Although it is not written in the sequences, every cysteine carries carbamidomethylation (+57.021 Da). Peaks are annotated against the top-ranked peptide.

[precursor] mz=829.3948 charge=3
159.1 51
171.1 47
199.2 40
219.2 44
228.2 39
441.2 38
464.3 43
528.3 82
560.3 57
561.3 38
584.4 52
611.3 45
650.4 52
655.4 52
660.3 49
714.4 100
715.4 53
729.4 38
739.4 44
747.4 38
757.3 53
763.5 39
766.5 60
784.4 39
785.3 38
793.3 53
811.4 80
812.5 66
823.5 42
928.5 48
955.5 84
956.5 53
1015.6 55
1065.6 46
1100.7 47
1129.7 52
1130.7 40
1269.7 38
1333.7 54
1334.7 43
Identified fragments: 441.2 = y3 +M[Oxidation]FK; 528.3 = y4 +S; 714.4 = y5 +W; 928.5 = y7 +TL; 1015.6 = y8 +S; 1129.7 = y9 +N; 1333.7 = y11 +GF; 766.5 = y13 2+ +PT; 584.4 = b6; 655.4 = b7 +A; 784.4 = b8 +E; 955.5 = b10 +GN; 159.1 = W immonium; 715.4 = y5 isotope; 956.5 = b10 isotope; 1130.7 = y9 isotope; 1334.7 = y11 isotope
Matches: {"TDKPAAAEGNPTGFNSTLWSM[Oxidation]FK": "99%"}
Chemical formula: C110H164N28O36S
Calculated monoisotopic mass: 2485.1584 Da
Precursor mass error: +1.7 ppm
Bond coverage: 11 of 22
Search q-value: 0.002
Source protein: Uncharacterized protein (Tb03.30P12.1020, Q57ZA6)
Protein positions: 902-924
Observed mass: 2485.163 Da

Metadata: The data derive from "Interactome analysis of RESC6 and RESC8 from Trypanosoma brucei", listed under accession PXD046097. Biological source: Trypanosoma brucei. The sample: strain: procyclic form 29-13; material: mitochondrial extract; extract: streptavidin pulldown of biotinylated proteins; genotype: RESC6-TurboID, RESC14 RNAi. The sample was digested using trypsin. The fragmentation method was HCD, and the measurements were made on Orbitrap Fusion Lumos. Fragment m/z values are accurate only to about 0.5.